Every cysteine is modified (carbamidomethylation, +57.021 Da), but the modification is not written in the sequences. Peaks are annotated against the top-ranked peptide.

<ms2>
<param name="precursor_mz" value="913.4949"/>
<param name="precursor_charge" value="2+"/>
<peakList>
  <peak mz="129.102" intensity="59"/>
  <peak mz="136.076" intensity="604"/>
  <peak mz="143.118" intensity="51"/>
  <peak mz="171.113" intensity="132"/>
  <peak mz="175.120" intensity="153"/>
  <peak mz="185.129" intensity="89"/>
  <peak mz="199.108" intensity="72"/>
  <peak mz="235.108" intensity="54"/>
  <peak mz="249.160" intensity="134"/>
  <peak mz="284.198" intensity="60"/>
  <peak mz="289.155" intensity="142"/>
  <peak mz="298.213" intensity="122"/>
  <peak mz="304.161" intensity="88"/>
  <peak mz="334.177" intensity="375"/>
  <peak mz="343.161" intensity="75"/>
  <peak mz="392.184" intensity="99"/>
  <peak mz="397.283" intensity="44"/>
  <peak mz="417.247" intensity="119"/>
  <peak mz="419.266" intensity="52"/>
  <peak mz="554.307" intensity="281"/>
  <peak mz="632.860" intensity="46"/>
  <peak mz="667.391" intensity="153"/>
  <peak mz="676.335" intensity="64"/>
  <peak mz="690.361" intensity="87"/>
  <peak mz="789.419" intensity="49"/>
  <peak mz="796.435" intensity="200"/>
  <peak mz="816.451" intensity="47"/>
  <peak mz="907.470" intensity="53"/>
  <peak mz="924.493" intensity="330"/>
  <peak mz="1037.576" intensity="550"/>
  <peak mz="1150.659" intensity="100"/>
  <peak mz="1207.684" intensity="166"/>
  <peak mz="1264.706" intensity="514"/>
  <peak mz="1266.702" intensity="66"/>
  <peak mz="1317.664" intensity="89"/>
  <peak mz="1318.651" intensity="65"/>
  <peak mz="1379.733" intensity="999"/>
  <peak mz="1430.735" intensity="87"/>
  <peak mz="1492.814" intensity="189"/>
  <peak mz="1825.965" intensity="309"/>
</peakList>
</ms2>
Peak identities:
175.12,y1
304.16,y2
417.25,y3
554.31,y4
667.39,y5
796.44,y6
924.49,y7
1037.58,y8
1150.66,y9
1207.68,y10
1264.71,y11
632.86,y11^2+
1379.73,y12
1492.81,y13
171.11,b2
334.18,b3
676.34,b7
789.42,b8
907.47,y7-NH3
143.12,a2
1825.97,p
235.11,internal AY
284.20,internal GIL
343.16,internal IDGG
392.18,internal YID
136.08,Y immonium
Best candidate: VAYIDGGILQEIHIER, probability 99%
Formula: C82H132N22O25
Error: +1.0 ppm
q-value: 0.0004
Observed mass: 1824.975 Da
Order not fixed by the main ion series: V1-A2

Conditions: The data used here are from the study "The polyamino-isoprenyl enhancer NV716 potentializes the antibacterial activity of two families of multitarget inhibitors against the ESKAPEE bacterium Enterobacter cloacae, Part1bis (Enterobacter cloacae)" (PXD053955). Sample species: Enterobacter cloacae. Conditions of this sample: strain: ATCC 23355; material: cell lysate; extract: streptavidin enrichment of click-labelled proteins. Digestion: trypsin. Instrument = Q Exactive Plus. Where isotope peaks gave a fragment's charge, it was converted to its singly charged m/z.